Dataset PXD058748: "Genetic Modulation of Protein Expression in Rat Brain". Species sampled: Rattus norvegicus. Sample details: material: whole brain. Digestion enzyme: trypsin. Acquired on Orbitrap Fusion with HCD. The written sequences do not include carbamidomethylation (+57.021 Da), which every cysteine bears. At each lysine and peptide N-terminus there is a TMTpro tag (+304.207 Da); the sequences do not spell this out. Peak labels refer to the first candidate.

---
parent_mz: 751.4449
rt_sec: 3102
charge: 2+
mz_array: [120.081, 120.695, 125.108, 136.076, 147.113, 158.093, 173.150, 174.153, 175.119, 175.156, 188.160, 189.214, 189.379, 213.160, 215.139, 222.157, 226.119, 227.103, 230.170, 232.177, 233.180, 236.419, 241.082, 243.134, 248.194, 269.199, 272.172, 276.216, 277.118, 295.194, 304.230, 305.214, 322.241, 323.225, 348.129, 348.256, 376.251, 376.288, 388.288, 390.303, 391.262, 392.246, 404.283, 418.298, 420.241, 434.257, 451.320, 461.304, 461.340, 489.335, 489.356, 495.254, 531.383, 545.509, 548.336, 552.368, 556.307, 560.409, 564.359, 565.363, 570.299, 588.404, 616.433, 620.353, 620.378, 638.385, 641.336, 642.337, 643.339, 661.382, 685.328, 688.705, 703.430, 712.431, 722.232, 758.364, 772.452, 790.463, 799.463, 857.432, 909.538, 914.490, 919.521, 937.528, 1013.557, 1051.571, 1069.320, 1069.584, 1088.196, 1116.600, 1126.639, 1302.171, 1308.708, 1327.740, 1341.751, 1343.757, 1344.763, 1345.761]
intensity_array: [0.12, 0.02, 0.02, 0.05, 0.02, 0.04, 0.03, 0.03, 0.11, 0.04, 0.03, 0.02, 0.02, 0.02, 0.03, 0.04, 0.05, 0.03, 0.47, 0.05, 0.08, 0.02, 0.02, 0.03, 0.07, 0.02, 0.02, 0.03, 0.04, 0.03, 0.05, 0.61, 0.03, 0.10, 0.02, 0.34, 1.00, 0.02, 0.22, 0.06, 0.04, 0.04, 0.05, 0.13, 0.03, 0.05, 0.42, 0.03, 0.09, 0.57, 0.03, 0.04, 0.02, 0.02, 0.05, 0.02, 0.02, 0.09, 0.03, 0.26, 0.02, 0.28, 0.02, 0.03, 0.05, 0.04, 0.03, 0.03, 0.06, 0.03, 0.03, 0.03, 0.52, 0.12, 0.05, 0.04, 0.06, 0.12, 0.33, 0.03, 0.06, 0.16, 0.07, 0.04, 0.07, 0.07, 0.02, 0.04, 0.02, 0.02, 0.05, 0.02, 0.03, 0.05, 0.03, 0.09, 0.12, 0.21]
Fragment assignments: 451.320 y1; 565.363 y2; 712.431 y3; 799.463 y4; 914.490 y5; 1013.557 y6; 1126.639 y7; 376.251 b1; 489.335 b2; 588.404 b3; 703.430 b4; 790.463 b5; 937.528 b6; 1051.571 b7; 548.336 y2-17; 772.452 b5-18; 919.521 b6-18; 348.256 a1; 461.340 a2; 560.409 a3; 909.538 a6; 213.160 int LV; 120.081 immonium F; 305.214 tag ion
Peptide: ALVDSFNK (high, 99%)
PTMs: only the fixed ones
Formula: C56[13C]14H114N12[15N]4O19
Calculated monoisotopic mass: 1500.8797 Da
Backbone bonds with an ion: 7 of 7
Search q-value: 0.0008
Species: Rattus norvegicus